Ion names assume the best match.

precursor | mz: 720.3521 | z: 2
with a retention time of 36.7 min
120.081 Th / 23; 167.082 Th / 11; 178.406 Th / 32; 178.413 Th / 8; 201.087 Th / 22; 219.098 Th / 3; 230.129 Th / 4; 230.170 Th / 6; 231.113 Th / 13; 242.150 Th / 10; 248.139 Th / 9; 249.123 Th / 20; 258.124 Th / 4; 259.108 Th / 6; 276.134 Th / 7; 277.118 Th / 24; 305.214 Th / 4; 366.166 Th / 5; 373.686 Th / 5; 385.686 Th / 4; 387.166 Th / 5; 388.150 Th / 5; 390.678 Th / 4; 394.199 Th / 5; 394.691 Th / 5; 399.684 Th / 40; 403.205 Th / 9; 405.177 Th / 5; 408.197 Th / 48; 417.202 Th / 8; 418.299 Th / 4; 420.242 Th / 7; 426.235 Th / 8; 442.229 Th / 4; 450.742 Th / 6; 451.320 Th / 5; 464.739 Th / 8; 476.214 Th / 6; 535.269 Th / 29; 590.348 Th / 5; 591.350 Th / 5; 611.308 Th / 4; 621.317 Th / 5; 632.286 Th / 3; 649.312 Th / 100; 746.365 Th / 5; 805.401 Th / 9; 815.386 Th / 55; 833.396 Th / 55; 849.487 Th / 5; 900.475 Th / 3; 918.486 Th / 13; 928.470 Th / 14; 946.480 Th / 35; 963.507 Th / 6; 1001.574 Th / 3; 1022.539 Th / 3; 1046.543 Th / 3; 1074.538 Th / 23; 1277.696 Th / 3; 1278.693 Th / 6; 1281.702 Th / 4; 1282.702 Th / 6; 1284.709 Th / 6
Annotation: 649.31 is b3+; 815.39 is b5-H2O+; 833.40 is b5+; 946.48 is b6+; 535.27 is b2+; 277.12 is internal FE; 120.08 is Imm-F; 1074.54 is b7+; 201.09 is y2-H2O+; 249.12 is internal FE-CO; 928.47 is b6-H2O+; 918.49 is a6+; 242.15 is internal LQ; 248.14 is internal QF-CO; 805.40 is a5+; 426.24 is internal PSLQ; 420.24 is b1+; 276.13 is internal QF; 476.21 is y4-H2O+; 259.11 is internal FE-H2O; 746.37 is b4+; 405.18 is internal QFE; 387.17 is internal QFE-H2O; 366.17 is y3+; 621.32 is a3+; 305.21 is whole tag; 1046.54 is a7+; 632.29 is b3-NH3+; 219.10 is y2+
Candidate: (tmtpro)-DDNPSLQFEA (99%)
Modifications: a TMTpro tag on the N-terminus
Formula: C56[13C]7H95N13[15N]2O23
Monoisotopic mass: 1438.6901 Da
Mass error: -0.3 ppm
Intensity explained: 63%
Cleavages seen: 8 of 9
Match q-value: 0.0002
Residues the ladder does not order: E9-A10

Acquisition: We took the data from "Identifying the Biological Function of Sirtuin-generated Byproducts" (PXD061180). Organism(s): Homo sapiens. Digestion was done with trypsin. Instrument used: Orbitrap Fusion Lumos. Fragmentation used: HCD.